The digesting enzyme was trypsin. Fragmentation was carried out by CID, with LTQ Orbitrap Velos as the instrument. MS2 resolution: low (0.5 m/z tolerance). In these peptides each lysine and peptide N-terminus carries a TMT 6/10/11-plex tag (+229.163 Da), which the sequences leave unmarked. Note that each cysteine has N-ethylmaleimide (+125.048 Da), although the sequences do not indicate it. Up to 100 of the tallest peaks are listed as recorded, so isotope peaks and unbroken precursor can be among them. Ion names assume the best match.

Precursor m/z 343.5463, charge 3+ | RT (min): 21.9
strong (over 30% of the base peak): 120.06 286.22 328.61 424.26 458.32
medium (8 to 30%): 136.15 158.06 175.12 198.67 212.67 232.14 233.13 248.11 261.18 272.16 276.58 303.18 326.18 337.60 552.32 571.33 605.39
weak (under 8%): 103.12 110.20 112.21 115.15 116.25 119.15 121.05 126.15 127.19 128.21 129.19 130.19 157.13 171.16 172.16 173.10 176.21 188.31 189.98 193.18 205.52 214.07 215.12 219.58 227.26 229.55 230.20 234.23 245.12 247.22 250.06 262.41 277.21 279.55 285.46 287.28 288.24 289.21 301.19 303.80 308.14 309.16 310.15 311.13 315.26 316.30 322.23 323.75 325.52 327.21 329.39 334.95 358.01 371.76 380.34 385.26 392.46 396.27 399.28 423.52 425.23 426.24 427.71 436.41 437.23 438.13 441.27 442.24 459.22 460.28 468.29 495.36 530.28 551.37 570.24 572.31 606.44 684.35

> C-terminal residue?
It is arginine (R).

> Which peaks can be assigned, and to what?
175.12,y1
232.14,y2
458.32,y4
605.39,y5
303.18,y5 2+
248.11,y6 3+
424.26,b2
212.67,b2 2+
571.33,b3
286.22,b3 2+
399.28,b5 2+
158.06,y1-NH3
215.12,y2-NH3
396.27,a2
337.60,parent-H2O 3+
120.06,Imm-F
425.23,b2 isotope
459.22,y4 isotope
572.31,b3 isotope
606.44,y5 isotope

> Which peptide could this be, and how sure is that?
  GHFLLGR - 99%

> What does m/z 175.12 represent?
The ion observed at m/z 175.12 is y1. It represents the last residue (R), charge 1+.

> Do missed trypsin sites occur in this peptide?
Zero missed sites.